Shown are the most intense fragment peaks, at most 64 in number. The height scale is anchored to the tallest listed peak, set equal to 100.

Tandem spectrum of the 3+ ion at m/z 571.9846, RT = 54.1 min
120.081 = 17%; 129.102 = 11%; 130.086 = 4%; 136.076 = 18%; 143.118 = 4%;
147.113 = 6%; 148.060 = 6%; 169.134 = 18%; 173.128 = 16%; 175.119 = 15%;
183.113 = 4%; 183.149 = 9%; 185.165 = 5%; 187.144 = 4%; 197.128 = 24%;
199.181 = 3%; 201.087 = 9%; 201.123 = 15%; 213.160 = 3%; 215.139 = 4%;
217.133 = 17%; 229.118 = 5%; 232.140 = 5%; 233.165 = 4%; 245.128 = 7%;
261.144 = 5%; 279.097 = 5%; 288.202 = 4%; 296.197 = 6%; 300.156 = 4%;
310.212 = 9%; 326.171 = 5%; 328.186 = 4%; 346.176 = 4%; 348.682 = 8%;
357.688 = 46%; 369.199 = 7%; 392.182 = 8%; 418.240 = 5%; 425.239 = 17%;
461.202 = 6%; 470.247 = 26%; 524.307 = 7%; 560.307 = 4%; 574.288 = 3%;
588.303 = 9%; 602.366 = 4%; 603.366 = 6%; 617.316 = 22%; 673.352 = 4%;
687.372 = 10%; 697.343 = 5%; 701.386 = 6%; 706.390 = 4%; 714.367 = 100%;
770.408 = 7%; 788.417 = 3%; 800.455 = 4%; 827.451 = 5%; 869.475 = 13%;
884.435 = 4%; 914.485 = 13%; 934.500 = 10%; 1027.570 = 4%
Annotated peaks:
- y6, 714.37
- y6 2+, 357.69
- y4, 470.25
- b2, 197.13
- y5, 617.32
- a2, 169.13
- Y immonium, 136.08
- internal PVLD, 425.24
- F immonium, 120.08
- internal PF-CO, 217.13
- internal LS-CO, 173.13
- internal LS, 201.12
- y1, 175.12
- b8-H2O, 869.48
- y8, 914.49
- b6, 687.37
- internal PVLDY, 588.30
- internal PVL, 310.21
- y6-H2O 2+, 348.68
- internal LDY, 392.18
- internal PF, 245.13
- y3, 369.20
- b5, 524.31
- b14 2+, 770.41
- internal PVLDYL, 701.39
- b3, 296.20
- y6-NH3, 697.34
- y7, 827.45
- internal LD, 229.12
- internal VL-CO, 185.17
- internal DY, 279.10
- y2, 232.14
- internal VLD, 328.19
- internal LS-H2O, 183.11
- b7, 800.46
- y9, 1027.57
- internal PFT, 346.18
- y5-H2O 2+, 300.16
- internal VL, 213.16
Peptide: VPVLDYLSIPFTHGR (very strong)
Molecular formula: C81H124N20O21; Precursor error: +4.1 ppm; Bonds covered: 12 of 14; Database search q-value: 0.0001; Source protein: Glycosyl transferase GT4 family protein (DNK57_01660, A0A842YJK7); Position in protein: 79-93; Species: Methanothermobacter thermautotrophicus; Neutral mass: 1712.932 Da; Order not shown by the fragments: V1-P2, L4-D5

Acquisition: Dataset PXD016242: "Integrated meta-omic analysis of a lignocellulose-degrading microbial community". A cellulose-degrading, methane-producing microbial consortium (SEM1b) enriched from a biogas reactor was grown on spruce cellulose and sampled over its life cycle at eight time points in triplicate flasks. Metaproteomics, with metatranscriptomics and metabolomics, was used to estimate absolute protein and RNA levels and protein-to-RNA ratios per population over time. Experimental condition: organism: SEM1b microbial consortium (Ruminiclostridium thermocellum, Coprothermobacter proteolyticus, Methanothermobacter thermautotrophicus and others); material: cells from culture; medium: spruce cellulose medium; time: 23 h. Proteolysis: trypsin. Fragmentation was carried out by HCD, with Q Exactive as the instrument.